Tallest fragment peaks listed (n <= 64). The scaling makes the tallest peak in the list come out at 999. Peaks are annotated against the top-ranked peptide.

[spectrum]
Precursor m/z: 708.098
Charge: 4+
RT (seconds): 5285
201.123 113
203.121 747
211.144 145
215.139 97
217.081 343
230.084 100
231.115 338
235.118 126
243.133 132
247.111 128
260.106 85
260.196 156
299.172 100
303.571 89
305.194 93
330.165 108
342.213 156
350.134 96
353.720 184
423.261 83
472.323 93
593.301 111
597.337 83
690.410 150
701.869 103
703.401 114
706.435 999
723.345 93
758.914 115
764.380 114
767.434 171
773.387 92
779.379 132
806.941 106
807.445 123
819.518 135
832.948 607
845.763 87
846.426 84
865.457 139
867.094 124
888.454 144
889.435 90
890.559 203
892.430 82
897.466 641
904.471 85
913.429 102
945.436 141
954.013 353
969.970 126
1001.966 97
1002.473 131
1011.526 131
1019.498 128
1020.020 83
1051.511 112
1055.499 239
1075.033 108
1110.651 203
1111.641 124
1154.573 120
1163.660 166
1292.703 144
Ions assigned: 260.196 y2 +IK, 764.380 y6, 892.430 y7 +Q, 1055.499 y8 +Y, 1154.573 y9 +V, 945.436 y15++, 1001.966 y16++ +L, 1051.511 y17++ +V, 867.094 y23+++, 231.115 b2 +VM, 913.429 y15-CH4SO++, 969.970 y16-CH4SO++, 1019.498 y17-CH4SO++, 203.121 a2, 299.172 int. GLQ, 1002.473 y16++ isotope
Proposed sequence: VMAAGGLQVLGHM(ox)HQEVYQIM(ox)DEIK
Est. probability: 85%
Modified residues: oxidation on M13 and oxidation on M21
Chemical formula: C122H197N33O38S3
Theoretical neutral mass: 2828.3659 Da
Backbone bonds with an ion: 9 of 24
Measured neutral mass: 2828.363 Da
Residues the ladder does not order: V1-M2, A3-Q8, G11-E16, I20-E23, I24-K25

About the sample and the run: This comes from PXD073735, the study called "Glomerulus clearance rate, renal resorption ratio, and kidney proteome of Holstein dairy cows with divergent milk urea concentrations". Sample organism: Bos taurus. The sample: strain: German Holstein; material: kidney cortex and medulla; medium: total mixed ration, 15% crude protein. The protease used was trypsin. MS instrument: Q Exactive HF.